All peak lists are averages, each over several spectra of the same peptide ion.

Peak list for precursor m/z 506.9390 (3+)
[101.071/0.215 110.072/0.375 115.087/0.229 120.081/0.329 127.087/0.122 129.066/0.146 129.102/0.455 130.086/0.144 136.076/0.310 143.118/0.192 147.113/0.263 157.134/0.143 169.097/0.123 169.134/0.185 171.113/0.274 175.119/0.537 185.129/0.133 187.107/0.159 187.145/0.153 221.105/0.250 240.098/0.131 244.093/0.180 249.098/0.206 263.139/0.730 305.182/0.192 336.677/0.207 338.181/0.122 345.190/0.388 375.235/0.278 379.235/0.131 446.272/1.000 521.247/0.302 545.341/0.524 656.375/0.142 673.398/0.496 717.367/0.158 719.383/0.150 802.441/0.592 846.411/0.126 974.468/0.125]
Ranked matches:
- GPTHQPVEQVASLR, near certain
PTMs: none; Molecular formula: C65H107N21O21; Matched intensity: 50%; Cleavages seen: 7 of 13; Order taken from the database: G1-Q5, P6-V7, S12-L13
Peaks accounted for: 175.119 -> y1+ | 375.235 -> y3+ | 446.272 -> y4+ | 545.341 -> y5+ | 673.398 -> y6+ | 802.441 -> y7+ | 521.247 -> b5+ | 717.367 -> b7+ | 846.411 -> b8+ | 974.468 -> b9+ | 656.375 -> y6-NH3+ | 127.087 -> a2+ | 143.118 -> int(VA-CO) | 171.113 -> int(VA) | 101.071 -> Q immonium | 110.072 -> H immonium

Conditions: The biological material was derived from Escherichia coli. The technique used to fragment the peptides was HCD.